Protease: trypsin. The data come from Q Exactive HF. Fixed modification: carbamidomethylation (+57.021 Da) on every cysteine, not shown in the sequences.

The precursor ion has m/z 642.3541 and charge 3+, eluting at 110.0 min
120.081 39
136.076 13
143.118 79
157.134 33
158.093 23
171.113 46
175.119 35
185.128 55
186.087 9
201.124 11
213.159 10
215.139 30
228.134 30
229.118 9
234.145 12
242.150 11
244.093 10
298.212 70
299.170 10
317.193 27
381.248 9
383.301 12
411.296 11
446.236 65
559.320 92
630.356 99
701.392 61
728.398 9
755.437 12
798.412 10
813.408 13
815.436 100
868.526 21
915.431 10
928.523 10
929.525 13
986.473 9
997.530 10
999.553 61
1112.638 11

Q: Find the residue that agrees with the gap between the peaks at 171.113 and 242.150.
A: The match is alanine (A): gap 71.037, residue mass 71.037.

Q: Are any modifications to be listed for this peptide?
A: Modifications to report: none.

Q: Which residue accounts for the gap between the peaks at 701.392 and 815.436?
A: A residue mass of 114.043, that of asparagine (N), matches the observed gap of 114.044.

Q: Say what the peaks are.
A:
a2	143.118
internal IA-CO	157.134
y1-NH3	158.093
b2	171.113
y1	175.119
internal IA	185.128
internal NA	186.087
internal NL	228.134
b3	242.150
internal DQ	244.093
internal LLA	298.212
internal ALN	299.170
y3	317.193
internal LLAL	411.296
y4	446.236
y5	559.320
y6	630.356
y7	701.392
y8-NH3	798.412
b8	813.408
y8	815.436
y9	928.523
b10	997.530
y10	999.553
y11	1112.638

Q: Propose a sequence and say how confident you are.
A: GIADQTNLLALNAAIEAAR
Confidence: strong, 90%
Also possible: GVAEQTNLLALNAAIEAAR (very weak, 10%)
The evidence is split between these peptides.

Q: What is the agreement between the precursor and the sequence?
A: We calculate m/z 642.3532, so the error is +1.4 ppm.